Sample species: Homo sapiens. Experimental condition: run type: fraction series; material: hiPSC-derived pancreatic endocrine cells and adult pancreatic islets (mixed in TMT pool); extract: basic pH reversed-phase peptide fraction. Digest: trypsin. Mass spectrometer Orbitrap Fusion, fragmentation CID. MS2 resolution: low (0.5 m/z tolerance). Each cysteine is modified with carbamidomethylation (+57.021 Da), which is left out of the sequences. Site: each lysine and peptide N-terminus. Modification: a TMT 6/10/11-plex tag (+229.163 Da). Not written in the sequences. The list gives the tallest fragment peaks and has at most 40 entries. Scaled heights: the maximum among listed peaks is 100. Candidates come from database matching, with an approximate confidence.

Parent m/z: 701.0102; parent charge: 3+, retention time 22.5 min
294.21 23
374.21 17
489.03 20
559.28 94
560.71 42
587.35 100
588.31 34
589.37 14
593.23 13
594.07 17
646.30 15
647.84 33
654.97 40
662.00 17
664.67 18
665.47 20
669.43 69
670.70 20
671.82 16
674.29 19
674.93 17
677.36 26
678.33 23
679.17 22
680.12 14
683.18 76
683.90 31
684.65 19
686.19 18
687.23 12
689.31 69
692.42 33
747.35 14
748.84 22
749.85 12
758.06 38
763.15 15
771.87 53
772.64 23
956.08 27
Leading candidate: SNQPPGGGGGSGGDCPGGK - high, 90%
PTMs: only the fixed ones
Molecular formula: C79[13C]8H139N25[15N]2O31S
Monoisotopic mass: 2100.0060 Da
Explained intensity: 40%
Backbone bonds with an ion: 7 of 18
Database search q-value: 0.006
From protein: Tomoregulin-1 (TMEFF1, Q8IYR6)
Organism: Homo sapiens
Residues the ladder does not order: S1-Q3, G10-S11, G12-D14, P16-K19
Fragment ions: y4 at 587.35 | b3 at 559.28 | y16(2+) at 771.87 | y10(2+) at 560.71 | b15(2+) at 758.06 | y4 isotope at 588.31 | y4(2+) at 294.21 | b15-H2O(2+) at 748.84 | y8(2+) at 489.03 | y14(2+) at 674.93 | y5(2+) at 374.21 | y13(2+) at 646.30 | y5 at 747.35